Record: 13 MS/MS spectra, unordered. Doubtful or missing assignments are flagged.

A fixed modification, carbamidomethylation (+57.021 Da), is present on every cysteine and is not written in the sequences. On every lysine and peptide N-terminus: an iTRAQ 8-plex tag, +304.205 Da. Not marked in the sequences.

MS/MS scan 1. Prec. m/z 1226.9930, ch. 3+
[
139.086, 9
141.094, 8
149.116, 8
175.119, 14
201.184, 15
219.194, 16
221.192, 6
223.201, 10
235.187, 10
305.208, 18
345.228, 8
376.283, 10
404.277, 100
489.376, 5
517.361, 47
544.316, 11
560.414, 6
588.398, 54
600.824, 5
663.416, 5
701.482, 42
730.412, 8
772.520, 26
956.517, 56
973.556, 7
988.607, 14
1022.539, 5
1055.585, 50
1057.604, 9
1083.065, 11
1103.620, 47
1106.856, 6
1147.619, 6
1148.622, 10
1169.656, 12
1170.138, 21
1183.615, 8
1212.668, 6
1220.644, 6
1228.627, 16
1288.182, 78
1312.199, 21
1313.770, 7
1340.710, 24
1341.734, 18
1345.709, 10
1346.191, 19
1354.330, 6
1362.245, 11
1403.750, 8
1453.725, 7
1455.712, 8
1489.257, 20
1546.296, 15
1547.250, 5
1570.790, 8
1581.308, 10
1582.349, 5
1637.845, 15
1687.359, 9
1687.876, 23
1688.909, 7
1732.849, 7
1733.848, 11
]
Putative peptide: VLAIATDDPLAEKYNDIGDVPESVQAGIR with an M+1 precursor
Conf.: 99%
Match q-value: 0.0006
Protein match: inorganic diphosphatase (PTTT1_LOCUS15833, A0A8J9S6N0)
Precursor neutral mass: 3677.957 Da (M+1 peak)
Peak labels: y1 175.119, y3 345.228, y5 544.316, y7 730.412, y9 956.517, y10 1055.585, y13 1340.710, y16 1732.849, y17²⁺ 1083.065, y18²⁺ 1147.619, y21²⁺ 1288.182, y22²⁺ 1345.709, y24²⁺ 1453.725, y25²⁺ 1489.257, y27²⁺ 1581.308, y28²⁺ 1637.845, b1 404.277, b2 517.361, b3 588.398, b4 701.482, b5 772.520, b7 988.607, b8 1103.620, b10 1313.770, b13²⁺ 973.556, b16²⁺ 1169.656, b19²⁺ 1312.199, b27-NH3²⁺ 1687.359, a1 376.283, a2 489.376, a3 560.414, precursor-H2O³⁺ 1220.644, y16 isotope 1733.848

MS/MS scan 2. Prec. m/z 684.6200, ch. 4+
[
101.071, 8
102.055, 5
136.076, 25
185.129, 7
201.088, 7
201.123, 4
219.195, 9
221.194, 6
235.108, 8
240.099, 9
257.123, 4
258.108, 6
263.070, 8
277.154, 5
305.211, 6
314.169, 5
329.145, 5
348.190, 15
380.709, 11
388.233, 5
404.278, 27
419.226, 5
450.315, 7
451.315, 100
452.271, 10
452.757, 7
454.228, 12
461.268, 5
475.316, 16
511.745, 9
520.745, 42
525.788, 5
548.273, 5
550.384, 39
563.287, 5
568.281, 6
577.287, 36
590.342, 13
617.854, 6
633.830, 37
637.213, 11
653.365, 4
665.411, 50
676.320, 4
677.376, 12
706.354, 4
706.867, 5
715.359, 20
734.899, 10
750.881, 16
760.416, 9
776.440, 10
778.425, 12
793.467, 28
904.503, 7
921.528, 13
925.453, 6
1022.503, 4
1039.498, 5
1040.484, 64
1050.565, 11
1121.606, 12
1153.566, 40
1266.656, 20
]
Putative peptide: VADSTM[+15.9949]DLLYALAEQQDVK with an M+1 precursor
Conf.: 99%
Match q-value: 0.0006
Precursor neutral mass: 2734.451 Da (M+1 peak)
Peak labels: y1 451.315, y2 550.384, y3 665.411, y4 793.467, y5 921.528, y5²⁺ 461.268, y6 1050.565, y6²⁺ 525.788, y7 1121.606, y8²⁺ 617.854, y9²⁺ 653.365, y10²⁺ 734.899, b1 404.278, b2 475.316, b3 590.342, b4 677.376, b5 778.425, b6 925.453, b7 1040.484, b8 1153.566, b9 1266.656, y4-NH3 776.440, y4-H2O²⁺ 388.233, y5-NH3 904.503, y5-NH3²⁺ 452.757, b5-H2O 760.416, internal AL 185.129, internal AE 201.088, internal YA 235.108, internal EQ-H2O 240.099, internal QQ 257.123, internal EQ 258.108, internal M[+15.9949]D 263.070, internal LY 277.154, internal LAE 314.169, internal AEQ 329.145, internal LYA 348.190, internal YALA 419.226, imm. Q 101.071, imm. E 102.055, imm. Y 136.076, cleaved tag 305.211

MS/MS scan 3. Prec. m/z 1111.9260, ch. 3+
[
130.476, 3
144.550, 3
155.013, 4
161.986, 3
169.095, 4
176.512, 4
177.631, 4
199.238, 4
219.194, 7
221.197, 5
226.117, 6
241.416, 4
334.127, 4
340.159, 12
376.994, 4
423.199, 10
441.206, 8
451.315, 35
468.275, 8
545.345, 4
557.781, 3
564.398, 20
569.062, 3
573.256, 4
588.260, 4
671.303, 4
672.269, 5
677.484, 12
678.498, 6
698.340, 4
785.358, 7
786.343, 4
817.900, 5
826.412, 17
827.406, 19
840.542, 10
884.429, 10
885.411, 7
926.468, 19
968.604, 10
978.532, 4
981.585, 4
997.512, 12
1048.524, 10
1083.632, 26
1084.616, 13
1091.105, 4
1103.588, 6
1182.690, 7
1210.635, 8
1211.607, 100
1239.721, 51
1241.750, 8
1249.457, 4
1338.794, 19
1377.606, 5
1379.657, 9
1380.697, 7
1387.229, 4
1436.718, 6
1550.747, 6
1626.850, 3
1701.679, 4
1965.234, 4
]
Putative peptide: YTEQ[+0.9840]VADVPAGNTCALVGVDQYLLK
Conf.: 95%
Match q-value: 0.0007
Protein match: Tr-type G domain-containing protein (PTTT1_LOCUS10886, A0A8J9X1A3)
Precursor neutral mass: 3332.756 Da
Peak labels: y1 451.315, y2 564.398, y3 677.484, y4 840.542, y5 968.604, y6 1083.632, y7 1182.690, y8 1239.721, y9 1338.794, b1 468.275, b4 827.406, b5 926.468, b6 997.512, b8 1211.607, b11 1436.718, b12 1550.747, internal PA 169.095, internal PAG 226.117, internal PAGN 340.159, internal PAGNT 441.206

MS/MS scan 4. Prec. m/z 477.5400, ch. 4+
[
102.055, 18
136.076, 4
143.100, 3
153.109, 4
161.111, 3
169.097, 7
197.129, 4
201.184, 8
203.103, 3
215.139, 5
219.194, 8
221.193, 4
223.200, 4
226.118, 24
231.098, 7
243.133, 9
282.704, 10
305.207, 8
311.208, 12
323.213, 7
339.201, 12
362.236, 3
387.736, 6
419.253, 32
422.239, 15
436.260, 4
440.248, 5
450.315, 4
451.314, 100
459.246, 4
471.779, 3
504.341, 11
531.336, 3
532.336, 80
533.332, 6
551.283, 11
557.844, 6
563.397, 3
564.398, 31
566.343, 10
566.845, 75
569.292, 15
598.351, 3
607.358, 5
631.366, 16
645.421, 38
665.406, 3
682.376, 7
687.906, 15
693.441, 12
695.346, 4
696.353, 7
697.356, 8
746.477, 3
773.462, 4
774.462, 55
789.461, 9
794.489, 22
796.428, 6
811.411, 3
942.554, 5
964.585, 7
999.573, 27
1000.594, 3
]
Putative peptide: GGILEPAGITEIK with an M+1 precursor
Conf.: 99%
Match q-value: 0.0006
Protein match: Acetyl-coa carboxylase (ACC1, B7G7S4)
Precursor neutral mass: 1906.131 Da (M+1 peak)
Peak labels: y1 451.314, y2 564.398, y2²⁺ 282.704, y3 693.441, y4 794.489, y6 964.585, y8²⁺ 566.845, y9²⁺ 631.366, y10²⁺ 687.906, b1 362.236, b2 419.253, b3 532.336, b4 645.421, b5 774.462, b7 942.554, b8 999.573, y8-H2O²⁺ 557.844, a3 504.341, internal PA 169.097, internal IT-H2O 197.129, internal TE-CO 203.103, internal IT 215.139, internal PAG 226.118, internal TE 231.098, internal LE 243.133, internal PAGI 339.201, internal PAGIT 440.248, internal PAGITE 569.292, imm. E 102.055

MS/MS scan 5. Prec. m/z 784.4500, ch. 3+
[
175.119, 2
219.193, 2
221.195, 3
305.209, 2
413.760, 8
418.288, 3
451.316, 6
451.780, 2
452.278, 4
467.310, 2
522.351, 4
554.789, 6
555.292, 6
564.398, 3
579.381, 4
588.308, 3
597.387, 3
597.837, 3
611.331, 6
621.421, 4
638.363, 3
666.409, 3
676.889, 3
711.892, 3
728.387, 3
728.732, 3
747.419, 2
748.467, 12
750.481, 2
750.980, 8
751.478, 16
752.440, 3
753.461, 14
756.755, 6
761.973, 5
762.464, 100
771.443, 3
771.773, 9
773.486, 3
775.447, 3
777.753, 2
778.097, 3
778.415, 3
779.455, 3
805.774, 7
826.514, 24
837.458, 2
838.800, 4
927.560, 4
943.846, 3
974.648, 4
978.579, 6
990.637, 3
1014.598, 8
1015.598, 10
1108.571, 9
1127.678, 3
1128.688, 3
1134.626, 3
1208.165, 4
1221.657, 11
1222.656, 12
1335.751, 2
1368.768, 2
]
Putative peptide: FWIGQDGLLSTPAVSAIIR with an M+3 precursor
Conf.: 90%
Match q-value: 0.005
Protein match: UDP-Glucose-Pyrophosphorylase/Phosphoglucomutase (UGP/PGM, B7GE51)
Precursor neutral mass: 2350.328 Da (M+3 peak)
Peak labels: y1 175.119, y8 826.514, y8²⁺ 413.760, y9 927.560, y10 1014.598, y11 1127.678, b1 452.278, b2 638.363, b7 1108.571, b8 1221.657, y10 isotope 1015.598, y11 isotope 1128.688, b8 isotope 1222.656

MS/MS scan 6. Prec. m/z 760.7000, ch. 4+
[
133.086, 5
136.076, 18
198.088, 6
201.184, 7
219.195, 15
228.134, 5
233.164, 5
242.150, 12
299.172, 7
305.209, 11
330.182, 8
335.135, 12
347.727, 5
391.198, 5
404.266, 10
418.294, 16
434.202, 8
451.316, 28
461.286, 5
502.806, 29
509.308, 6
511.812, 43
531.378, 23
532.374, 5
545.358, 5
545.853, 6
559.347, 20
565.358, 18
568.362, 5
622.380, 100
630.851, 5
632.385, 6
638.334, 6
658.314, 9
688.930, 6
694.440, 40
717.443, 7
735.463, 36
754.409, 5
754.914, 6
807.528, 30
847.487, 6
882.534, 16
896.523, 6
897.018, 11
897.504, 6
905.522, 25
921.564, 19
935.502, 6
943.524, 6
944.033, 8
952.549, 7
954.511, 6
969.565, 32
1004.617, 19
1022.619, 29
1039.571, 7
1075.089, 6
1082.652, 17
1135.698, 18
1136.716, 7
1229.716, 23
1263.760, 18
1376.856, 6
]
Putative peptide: LLYINTIQIGYNVFLSFLGNK with an M+1 precursor
Conf.: 98%
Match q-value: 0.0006
Protein match: Mpv17-like protein 2 (PTTT1_LOCUS23503, A0A8J9X502)
Precursor neutral mass: 3038.771 Da (M+1 peak)
Peak labels: y1 451.316, y2 565.358, y3 622.380, y4 735.463, y5 882.534, y6 969.565, y7 1082.652, y8 1229.716, b1 418.294, b2 531.378, b3 694.440, b4 807.528, b5 921.564, b6 1022.619, b7 1135.698, b8 1263.760, b9 1376.856, y14-H2O²⁺ 943.524, b6-H2O 1004.617, internal IN 228.134, internal IQ 242.150, internal QIG 299.172, internal GYN 335.135, internal YIN 391.198, internal GYNV 434.202, imm. Y 136.076, cleaved tag 305.209, y14-H2O²⁺ isotope 944.033

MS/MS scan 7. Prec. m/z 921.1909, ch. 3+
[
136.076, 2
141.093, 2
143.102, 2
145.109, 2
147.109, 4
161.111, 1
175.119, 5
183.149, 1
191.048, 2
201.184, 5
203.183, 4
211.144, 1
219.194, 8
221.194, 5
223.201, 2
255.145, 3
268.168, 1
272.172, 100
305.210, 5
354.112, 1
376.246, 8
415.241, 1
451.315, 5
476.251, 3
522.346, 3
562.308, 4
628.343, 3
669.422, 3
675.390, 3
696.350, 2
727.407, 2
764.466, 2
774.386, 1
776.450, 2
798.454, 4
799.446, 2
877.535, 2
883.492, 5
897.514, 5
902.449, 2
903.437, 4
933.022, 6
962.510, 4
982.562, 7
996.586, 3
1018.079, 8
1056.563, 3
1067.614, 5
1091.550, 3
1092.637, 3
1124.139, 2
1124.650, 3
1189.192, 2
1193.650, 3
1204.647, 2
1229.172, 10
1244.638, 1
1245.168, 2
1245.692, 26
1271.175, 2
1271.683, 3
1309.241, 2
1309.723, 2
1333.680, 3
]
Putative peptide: AGELTADEIEKVVAVIQN[+0.9840]PR
Conf.: 95%
Protein match: 40S ribosomal protein S18 (PHATRDRAFT_30486, B7GB86)
Precursor neutral mass: 2760.551 Da
Peak labels: y1 175.119, y2 272.172, y5 628.343, y6 727.407, y7 798.454, y8 897.514, y9 996.586, y19²⁺ 1193.650, b1 376.246, b3 562.308, b4 675.390, b5 776.450, b7 962.510, b8 1091.550, b9 1204.647, b10 1333.680, b11²⁺ 883.492, b12²⁺ 933.022, b13²⁺ 982.562, b14²⁺ 1018.079, b15²⁺ 1067.614, b16²⁺ 1124.139, b18²⁺ 1245.692, y2-NH3 255.145, cleaved tag 305.210, b16²⁺ isotope 1124.650

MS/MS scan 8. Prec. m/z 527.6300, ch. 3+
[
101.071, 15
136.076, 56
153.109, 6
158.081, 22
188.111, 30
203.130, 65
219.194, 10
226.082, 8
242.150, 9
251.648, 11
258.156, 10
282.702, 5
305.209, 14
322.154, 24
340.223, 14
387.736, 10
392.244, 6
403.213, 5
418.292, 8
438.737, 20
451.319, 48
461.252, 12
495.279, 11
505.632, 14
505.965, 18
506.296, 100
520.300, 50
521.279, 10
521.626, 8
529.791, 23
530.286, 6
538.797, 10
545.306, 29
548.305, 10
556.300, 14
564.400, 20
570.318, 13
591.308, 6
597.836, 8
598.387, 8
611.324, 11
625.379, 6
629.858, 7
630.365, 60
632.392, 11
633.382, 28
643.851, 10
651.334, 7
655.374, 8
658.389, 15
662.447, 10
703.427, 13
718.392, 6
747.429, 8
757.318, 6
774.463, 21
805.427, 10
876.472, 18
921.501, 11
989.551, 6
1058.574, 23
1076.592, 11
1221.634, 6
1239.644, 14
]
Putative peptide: IVDAAM[+15.9949]LGAIER with an M+2 precursor
Conf.: 60%
Other contenders: another sequence or form (confidence 40%)
Precursor neutral mass: 1579.868 Da (M+2 peak)
Peak labels: y5 545.306, y6 658.389, y7 805.427, y7²⁺ 403.213, y8 876.472, y8²⁺ 438.737, b1 418.292, b3 632.392, b4 703.427, b5 774.463, b6 921.501, precursor-CH4SO³⁺ 505.632, precursor-CH4SO³⁺ isotope 505.965, precursor-CH4SO³⁺ 2nd isotope 506.296

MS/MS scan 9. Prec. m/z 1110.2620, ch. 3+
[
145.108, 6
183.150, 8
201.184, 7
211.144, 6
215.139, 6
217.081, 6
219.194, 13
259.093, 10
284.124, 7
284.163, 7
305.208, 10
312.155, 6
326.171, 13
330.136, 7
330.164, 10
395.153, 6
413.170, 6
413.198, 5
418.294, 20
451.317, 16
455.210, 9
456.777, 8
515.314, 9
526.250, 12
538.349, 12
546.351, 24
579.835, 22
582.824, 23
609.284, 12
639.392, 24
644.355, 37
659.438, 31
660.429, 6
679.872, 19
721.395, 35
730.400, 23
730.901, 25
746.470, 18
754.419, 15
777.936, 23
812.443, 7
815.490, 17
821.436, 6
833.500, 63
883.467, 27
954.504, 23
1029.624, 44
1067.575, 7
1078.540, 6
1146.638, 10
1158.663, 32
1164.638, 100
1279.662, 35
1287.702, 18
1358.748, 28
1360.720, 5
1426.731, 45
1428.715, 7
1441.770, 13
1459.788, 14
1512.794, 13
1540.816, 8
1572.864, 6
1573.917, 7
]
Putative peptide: LQISSPVEEATLSEIFDPLAEDTSK with an M+1 precursor
Conf.: 99%
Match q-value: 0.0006
Protein match: Uncharacterized protein (PTTT1_LOCUS48262, A0A8J9SI53)
Precursor neutral mass: 3327.764 Da (M+1 peak)
Peak labels: y1 451.317, y2 538.349, y3 639.392, y4 754.419, y5 883.467, y6 954.504, y7 1067.575, y8 1164.638, y8²⁺ 582.824, y9 1279.662, y10 1426.731, b1 418.294, b2 546.351, b3 659.438, b4 746.470, b5 833.500, b7 1029.624, b8 1158.663, b9 1287.702, b10 1358.748, b11 1459.788, b12 1572.864, y8-H2O 1146.638, b5-H2O 815.490, b11-H2O 1441.770, internal PL-CO 183.150, internal PL 211.144, internal TL 215.139, internal SE 217.081, internal EE 259.093, internal LSE-H2O 312.155, internal PVE 326.171, internal LSE 330.164, internal PVEE 455.210, internal PVEEA 526.250

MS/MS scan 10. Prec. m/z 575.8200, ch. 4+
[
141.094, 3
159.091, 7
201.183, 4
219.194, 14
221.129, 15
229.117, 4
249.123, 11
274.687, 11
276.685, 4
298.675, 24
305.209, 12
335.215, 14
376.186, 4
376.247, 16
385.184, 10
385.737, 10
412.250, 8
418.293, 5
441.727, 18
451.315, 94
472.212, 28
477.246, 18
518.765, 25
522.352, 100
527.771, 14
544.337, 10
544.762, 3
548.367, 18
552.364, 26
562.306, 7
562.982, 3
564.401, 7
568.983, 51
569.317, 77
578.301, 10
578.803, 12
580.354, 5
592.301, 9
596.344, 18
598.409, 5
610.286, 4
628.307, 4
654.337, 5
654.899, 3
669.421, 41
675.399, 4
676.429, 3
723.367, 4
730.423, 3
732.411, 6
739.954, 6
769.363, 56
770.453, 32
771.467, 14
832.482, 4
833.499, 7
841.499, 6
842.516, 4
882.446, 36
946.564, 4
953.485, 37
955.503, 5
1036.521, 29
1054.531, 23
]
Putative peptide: APAWENDLFLDAVTK with an M+2 precursor
Conf.: 35%
Other contenders: another sequence or form (confidence 65%)
Precursor neutral mass: 2299.251 Da (M+2 peak)
Peak labels: y1 451.315, y2 552.364, y2²⁺ 276.685, b1 376.247, b3 544.337, b4 730.423, y14-NH3²⁺ 953.485, imm. W 159.091, cleaved tag 305.209

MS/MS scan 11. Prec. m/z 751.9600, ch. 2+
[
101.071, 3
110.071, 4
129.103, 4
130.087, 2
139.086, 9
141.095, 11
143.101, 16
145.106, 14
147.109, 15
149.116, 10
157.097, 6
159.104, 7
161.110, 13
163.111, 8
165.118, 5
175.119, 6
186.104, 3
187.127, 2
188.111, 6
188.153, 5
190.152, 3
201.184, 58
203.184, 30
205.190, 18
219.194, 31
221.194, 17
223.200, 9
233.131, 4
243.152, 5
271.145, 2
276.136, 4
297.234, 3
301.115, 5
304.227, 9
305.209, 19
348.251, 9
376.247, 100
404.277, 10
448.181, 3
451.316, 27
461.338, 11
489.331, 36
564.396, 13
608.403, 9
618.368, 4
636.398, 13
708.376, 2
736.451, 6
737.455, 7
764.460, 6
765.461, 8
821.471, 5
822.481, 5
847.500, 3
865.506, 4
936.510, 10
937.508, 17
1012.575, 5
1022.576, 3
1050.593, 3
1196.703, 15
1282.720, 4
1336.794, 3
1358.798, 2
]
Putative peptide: ALFQGDLK with an M+3 precursor
Conf.: 99%
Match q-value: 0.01
Protein match: Uncharacterized protein (PTTT1_LOCUS22170, A0A8J9TCE8)
Precursor neutral mass: 1501.905 Da (M+3 peak)
Peak labels: y1 451.316, y2 564.396, y4 736.451, b1 376.247, b2 489.331, b3 636.398, b4 764.460, b5 821.471, b6 936.510, a1 348.251, a2 461.338, a3 608.403, internal QGD 301.115, internal FQGD 448.181, imm. Q 101.071, cleaved tag 305.209, y4 isotope 737.455, b4 isotope 765.461, b5 isotope 822.481, b6 isotope 937.508

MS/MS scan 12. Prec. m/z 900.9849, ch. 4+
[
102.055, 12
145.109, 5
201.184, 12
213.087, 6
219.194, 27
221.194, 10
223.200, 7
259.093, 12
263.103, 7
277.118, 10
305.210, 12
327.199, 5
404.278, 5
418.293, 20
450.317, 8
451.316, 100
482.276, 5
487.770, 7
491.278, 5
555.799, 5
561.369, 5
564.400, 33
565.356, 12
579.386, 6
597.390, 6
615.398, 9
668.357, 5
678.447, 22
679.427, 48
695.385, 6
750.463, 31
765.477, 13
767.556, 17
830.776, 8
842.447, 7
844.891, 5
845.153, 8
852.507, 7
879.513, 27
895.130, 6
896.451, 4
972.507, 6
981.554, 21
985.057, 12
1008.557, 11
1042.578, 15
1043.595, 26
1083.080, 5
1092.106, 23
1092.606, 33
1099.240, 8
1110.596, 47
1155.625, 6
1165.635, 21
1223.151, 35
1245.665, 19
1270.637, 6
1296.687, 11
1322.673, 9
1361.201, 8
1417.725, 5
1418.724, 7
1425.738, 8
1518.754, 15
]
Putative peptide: LFISSEEPDLTKDVFDFQ[+0.9840]EADIK with an M+1 precursor
Conf.: 90%
Protein match: Photosynthesis system II assembly factor Ycf48/Hcf136-like domain-containing protein (PTTT1_LOCUS40653, A0A8J9SFF9)
Precursor neutral mass: 3599.910 Da (M+1 peak)
Peak labels: y1 451.316, y2 564.400, y3 679.427, y4 750.463, y5 879.513, y6 1008.557, y7 1155.625, y8 1270.637, y9 1417.725, y13²⁺ 1083.080, y16²⁺ 1245.665, y16³⁺ 830.776, b1 418.293, b2 565.356, b3 678.447, b4 765.477, b5 852.507, b6 981.554, b7 1110.596, b9 1322.673, b12²⁺ 985.057, b13²⁺ 1042.578, b14²⁺ 1092.106, b15²⁺ 1165.635, b16²⁺ 1223.151, b17²⁺ 1296.687, b18²⁺ 1361.201, b19²⁺ 1425.738, b21²⁺ 1518.754, internal PD 213.087, internal EE 259.093, internal FD 263.103, internal FQ[+0.9840] 277.118, imm. E 102.055, cleaved tag 305.210, b14²⁺ isotope 1092.606, y9 isotope 1418.724

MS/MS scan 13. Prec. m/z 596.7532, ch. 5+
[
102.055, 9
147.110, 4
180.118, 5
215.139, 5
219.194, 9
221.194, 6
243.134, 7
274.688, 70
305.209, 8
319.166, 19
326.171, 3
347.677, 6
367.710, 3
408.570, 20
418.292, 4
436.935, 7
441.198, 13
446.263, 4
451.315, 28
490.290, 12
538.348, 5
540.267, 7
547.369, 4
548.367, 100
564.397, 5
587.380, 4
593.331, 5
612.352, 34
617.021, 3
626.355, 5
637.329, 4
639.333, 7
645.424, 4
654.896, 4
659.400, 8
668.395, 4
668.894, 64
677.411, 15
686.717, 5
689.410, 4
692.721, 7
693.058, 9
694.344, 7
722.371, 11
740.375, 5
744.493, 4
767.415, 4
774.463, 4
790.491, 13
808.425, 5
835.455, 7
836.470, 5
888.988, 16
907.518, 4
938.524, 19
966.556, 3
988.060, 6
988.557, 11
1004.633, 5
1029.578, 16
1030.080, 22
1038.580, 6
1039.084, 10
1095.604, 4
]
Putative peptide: GQM[+15.9949]GPKIPLDDVVTILEPK with an M+1 precursor
Conf.: 99%
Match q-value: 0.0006
Protein match: 40S ribosomal protein S3 (PTTT1_LOCUS48899, A0A8J9X6S6)
Precursor neutral mass: 2978.730 Da (M+1 peak)
Peak labels: y1 451.315, y2 548.367, y2²⁺ 274.688, y3 677.411, y4 790.491, y6 1004.633, y9²⁺ 659.400, b2 490.290, b3 637.329, b4 694.344, b6²⁺ 612.352, b7²⁺ 668.894, b11²⁺ 888.988, b12²⁺ 938.524, b13²⁺ 988.060, b14²⁺ 1038.580, b14-H2O²⁺ 1029.578, b14-NH3²⁺ 1030.080, internal TI 215.139, internal LE 243.134, internal PLD 326.171, internal PLDD 441.198, internal PLDDV 540.267, internal GPK 587.380, internal PLDDVV 639.333, imm. E 102.055, cleaved tag 305.209, b13²⁺ isotope 988.557, b14²⁺ isotope 1039.084

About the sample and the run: The sample analysed here came from Phaeodactylum tricornutum. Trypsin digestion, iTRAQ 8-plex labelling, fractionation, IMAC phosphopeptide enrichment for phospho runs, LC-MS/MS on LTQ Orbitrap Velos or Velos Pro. Digestion of the proteins employed trypsin. The mass spectrometer used for acquisition was LTQ Orbitrap Velos.